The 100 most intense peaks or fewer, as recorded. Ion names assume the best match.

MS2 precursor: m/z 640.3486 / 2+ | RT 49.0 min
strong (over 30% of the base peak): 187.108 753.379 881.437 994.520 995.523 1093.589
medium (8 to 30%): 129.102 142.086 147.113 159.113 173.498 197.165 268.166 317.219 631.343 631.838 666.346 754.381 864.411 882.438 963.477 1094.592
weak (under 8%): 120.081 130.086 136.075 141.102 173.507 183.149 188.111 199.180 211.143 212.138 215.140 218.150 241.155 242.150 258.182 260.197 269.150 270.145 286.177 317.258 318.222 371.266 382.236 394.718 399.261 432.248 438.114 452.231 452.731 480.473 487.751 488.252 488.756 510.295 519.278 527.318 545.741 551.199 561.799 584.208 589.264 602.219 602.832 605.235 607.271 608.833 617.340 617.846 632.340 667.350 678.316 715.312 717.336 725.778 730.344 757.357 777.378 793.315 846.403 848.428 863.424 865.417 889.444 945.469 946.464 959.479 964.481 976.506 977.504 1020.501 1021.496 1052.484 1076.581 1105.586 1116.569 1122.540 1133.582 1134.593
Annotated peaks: imm. F (120.081) | y1-H2O (129.102) | y1-NH3 (130.086) | y1 (147.113) | a1 (159.113) | int. LQ (242.150) | a2 (258.182) | y2 (260.197) | b2-H2O (268.166) | b2-NH3 (269.150) | b2 (286.177) | y3 (317.219) | y3 13C (318.222) | a3 (371.266) | b3-NH3 (382.236) | b3 (399.261) | y4 (432.248) | b4-NH3 (510.295) | y5 (519.278) | b4 (527.318) | p-H2O++ (631.343) | p-NH3++ (631.838) | p-NH3++ 13C (632.340) | y6 (666.346) | y6 13C (667.350) | y7 (753.379) | y7 13C (754.381) | y8-H2O (863.424) | y8-NH3 (864.411) | y8-NH3 13C (865.417) | y8 (881.437) | y8 13C (882.438) | b8-H2O (945.469) | b8-H2O 13C (946.464) | b8 (963.477) | b8 13C (964.481) | y9-H2O (976.506) | y9-H2O 13C (977.504) | y9 (994.520) | y9 13C (995.523) | b9 (1020.501) | b9 13C (1021.496) | y10 (1093.589) | y10 13C (1094.592) | a10 (1105.586) | b10 (1133.582) | b10 13C (1134.593)
Peptide: K(cm)VLQSFSDGLK (fair)

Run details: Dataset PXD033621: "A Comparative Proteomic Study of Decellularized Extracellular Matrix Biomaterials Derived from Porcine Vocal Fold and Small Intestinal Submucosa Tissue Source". The sample was sourced from Sus scrofa. Experimental condition: material: small intestinal submucosa; treatment: decellularized (commercial). Digestion protease: trypsin. Instrument for these spectra: Orbitrap Fusion.